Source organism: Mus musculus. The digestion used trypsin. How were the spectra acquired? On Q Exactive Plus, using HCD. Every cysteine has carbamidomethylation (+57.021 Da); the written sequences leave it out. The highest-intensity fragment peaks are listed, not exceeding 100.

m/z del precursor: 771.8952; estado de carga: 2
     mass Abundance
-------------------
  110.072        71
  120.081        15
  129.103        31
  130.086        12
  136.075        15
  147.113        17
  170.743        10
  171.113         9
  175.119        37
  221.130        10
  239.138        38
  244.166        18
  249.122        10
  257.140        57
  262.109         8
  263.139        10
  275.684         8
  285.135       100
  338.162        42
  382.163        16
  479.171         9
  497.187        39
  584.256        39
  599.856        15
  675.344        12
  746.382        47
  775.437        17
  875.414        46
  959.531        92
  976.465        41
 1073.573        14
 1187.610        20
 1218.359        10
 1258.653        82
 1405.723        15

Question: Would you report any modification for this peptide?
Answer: No, nothing to report.

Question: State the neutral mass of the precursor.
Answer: 1541.776 Da, found by subtracting 1.00728 from the m/z and multiplying the difference by 2.

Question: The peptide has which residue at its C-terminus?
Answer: Arginine, R.

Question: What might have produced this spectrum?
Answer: HFANNPSPAALTFR
Confidence: confident

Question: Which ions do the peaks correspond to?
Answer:
ion	m/z
y1	175.119
y9	959.531
y10	1073.573
y11	1187.610
y12	1258.653
y13	1405.723
b2	285.135
b5	584.256
b3-H2O	338.162
a2	257.140
int(TF-CO)	221.130
int(TF)	249.122
imm(H)	110.072
imm(F)	120.081

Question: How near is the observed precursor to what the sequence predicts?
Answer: Referenced to the computed m/z of 771.8942, the error is +1.3 ppm.